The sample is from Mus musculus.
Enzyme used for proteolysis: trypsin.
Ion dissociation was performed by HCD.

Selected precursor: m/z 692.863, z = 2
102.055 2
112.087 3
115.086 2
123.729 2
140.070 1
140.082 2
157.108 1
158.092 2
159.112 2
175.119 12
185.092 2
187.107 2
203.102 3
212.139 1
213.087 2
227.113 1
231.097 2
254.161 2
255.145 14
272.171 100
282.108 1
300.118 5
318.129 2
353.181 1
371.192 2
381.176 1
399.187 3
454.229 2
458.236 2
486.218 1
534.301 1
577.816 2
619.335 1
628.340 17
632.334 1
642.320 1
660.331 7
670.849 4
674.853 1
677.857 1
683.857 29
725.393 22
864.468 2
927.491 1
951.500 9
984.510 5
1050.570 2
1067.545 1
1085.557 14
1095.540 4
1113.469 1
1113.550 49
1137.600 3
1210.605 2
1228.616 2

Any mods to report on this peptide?
The answer is no.

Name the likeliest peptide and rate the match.
ETSVSRPGLGEPR (firm)

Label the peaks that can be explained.
102.055 is a1, 112.087 is R-NH3 immonium, 157.108 is y1-H2O, 158.092 is y1-NH3, 159.112 is internal SV-CO, 175.119 is y1, 187.107 is internal SV, 203.102 is a2, 213.087 is b2-H2O, 231.097 is b2, 254.161 is y2-H2O, 255.145 is y2-NH3, 272.171 is y2, 300.118 is b3-H2O, 318.129 is b3, 399.187 is b4-H2O, 454.229 is internal PGLGE, 458.236 is y4, 486.218 is b5-H2O, 534.301 is y10^2, 577.816 is y11^2, 619.335 is y12-H2O^2, 628.340 is y6, 632.334 is a6, 642.320 is b6-H2O, 660.331 is b6, 683.857 is precursor-H2O^2, 725.393 is y7, 864.468 is y8-NH3, 927.491 is b9, 951.500 is y9-NH3, 984.510 is b10, 1050.570 is y10-NH3, 1085.557 is a11, 1095.540 is b11-H2O, 1113.550 is b11, 1137.600 is y11-NH3, 1210.605 is b12

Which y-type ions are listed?
y1, y2, y4, y6, y7, y10 and y11.

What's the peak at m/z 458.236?
Peak at m/z 458.236, assigned y4: the last 4 residues (GEPR), charge 1+.